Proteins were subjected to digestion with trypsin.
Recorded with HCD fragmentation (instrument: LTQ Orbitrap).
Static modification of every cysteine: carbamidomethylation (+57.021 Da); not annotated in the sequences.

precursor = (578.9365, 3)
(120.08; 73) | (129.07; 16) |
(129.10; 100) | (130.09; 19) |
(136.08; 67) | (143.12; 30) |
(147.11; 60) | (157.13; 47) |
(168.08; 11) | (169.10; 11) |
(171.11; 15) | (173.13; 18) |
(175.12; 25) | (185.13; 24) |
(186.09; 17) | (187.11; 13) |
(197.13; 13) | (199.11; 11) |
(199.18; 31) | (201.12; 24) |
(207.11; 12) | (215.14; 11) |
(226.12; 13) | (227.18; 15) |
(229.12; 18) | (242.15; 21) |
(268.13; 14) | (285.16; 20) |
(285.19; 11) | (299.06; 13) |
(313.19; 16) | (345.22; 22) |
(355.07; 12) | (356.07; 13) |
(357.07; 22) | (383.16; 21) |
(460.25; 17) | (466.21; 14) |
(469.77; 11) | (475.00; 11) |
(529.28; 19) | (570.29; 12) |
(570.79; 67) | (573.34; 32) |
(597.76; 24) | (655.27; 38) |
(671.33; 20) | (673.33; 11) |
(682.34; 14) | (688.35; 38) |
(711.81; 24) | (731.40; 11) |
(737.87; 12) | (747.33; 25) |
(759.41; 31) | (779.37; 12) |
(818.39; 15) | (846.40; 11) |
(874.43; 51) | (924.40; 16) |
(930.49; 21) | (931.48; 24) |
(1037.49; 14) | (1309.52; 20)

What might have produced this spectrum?
AGIAIDDCTFHQCVK (prob. 0.99)

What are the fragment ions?
147.11,y1
671.33,y5
818.39,y6
597.76,y9++
1309.52,y10
655.27,y10++
711.81,y11++
747.33,y12++
129.07,b2
242.15,b3
313.19,b4
129.10,y1-H2O
130.09,y1-NH3
285.19,a4
120.08,immonium F

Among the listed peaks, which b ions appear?
b2, b3 and b4.

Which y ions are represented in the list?
y1, y5, y6, y9, y10, y11 and y12.